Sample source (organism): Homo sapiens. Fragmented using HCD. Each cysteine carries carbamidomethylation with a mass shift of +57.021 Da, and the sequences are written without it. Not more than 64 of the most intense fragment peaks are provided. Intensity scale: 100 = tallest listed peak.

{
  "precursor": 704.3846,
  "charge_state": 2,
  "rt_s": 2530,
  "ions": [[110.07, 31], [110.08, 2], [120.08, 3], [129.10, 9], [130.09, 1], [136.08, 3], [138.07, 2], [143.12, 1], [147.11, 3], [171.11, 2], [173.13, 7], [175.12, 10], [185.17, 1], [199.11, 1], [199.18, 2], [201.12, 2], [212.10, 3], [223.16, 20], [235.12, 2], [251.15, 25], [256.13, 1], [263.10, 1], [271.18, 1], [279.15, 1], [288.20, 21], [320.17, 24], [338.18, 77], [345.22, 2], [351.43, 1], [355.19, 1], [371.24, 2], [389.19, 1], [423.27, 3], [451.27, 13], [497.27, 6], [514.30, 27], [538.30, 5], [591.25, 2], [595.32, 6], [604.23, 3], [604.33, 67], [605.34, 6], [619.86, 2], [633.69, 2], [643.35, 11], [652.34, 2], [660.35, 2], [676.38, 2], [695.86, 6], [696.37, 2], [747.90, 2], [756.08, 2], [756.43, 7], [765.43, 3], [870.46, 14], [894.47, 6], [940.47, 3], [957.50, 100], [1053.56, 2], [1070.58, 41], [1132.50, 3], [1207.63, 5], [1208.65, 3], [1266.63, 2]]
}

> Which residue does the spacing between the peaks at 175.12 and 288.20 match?
The residue matching the gap of 113.08 is leucine or isoleucine (L/I), residue mass 113.08.

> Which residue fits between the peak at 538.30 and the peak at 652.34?
Taking the difference yields 114.04, in agreement with asparagine (N), residue mass 114.04.

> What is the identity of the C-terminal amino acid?
Arginine (R)

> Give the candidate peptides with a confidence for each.
1) SIHISNLEPELR: high

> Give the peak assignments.
175.12 -> y1 +R; 288.20 -> y2 +L; 514.30 -> y4 +PE; 643.35 -> y5 +E; 756.43 -> y6 +L; 870.46 -> y7 +N; 957.50 -> y8 +S; 1070.58 -> y9 +I; 604.33 -> y10^2 +H; 201.12 -> b2 +SI; 338.18 -> b3 +H; 451.27 -> b4 +I; 538.30 -> b5 +S; 652.34 -> b6 +N; 765.43 -> b7 +L; 894.47 -> b8 +E; 271.18 -> y2-17; 497.27 -> y4-17; 940.47 -> y8-17; 1053.56 -> y9-17; 595.32 -> y10-18^2; 320.17 -> b3-18; 173.13 -> a2; 695.86 -> precursor-17^2; 223.16 -> int(IH-28); 251.15 -> int(IH); 110.07 -> Imm-H

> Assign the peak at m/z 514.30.
That peak, m/z 514.30, is y4: the last 4 residues (PELR), charge 1+.

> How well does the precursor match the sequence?
Taking 704.3832 as the calculated m/z, the error equals +2.0 ppm.